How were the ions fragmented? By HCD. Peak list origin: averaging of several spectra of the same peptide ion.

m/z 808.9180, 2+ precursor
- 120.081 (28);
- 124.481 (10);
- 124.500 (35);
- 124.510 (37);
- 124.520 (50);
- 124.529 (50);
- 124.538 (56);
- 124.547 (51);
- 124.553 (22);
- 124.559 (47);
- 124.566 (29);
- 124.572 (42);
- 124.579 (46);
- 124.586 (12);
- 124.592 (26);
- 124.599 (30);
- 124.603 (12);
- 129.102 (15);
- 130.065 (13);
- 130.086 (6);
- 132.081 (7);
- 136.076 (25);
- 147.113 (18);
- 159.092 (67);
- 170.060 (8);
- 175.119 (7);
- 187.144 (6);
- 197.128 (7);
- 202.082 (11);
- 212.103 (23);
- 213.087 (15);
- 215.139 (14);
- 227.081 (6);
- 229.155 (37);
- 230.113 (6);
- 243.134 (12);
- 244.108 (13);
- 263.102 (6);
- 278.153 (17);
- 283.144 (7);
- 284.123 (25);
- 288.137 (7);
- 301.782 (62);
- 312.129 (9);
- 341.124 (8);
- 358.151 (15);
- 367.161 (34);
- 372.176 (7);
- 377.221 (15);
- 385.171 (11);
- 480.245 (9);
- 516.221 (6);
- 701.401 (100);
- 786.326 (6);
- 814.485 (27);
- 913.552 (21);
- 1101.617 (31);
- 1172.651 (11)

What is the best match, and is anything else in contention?
WGNSAGMVIPNIVMK
Estimated probability: 99%

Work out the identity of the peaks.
{"147.113": "y1", "278.153": "y2", "377.221": "y3", "701.401": "y6", "814.485": "y7", "913.552": "y8", "1101.617": "y10", "1172.651": "y11", "244.108": "b2", "358.151": "b3", "516.221": "b5", "129.102": "y1-H2O", "130.086": "y1-NH3", "341.124": "b3-NH3", "786.326": "b8-NH3", "288.137": "int(GMV)", "159.092": "imm. W"}

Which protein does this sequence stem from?
Antitoxin ChpS (chpS, P08365), residues 8 to 22.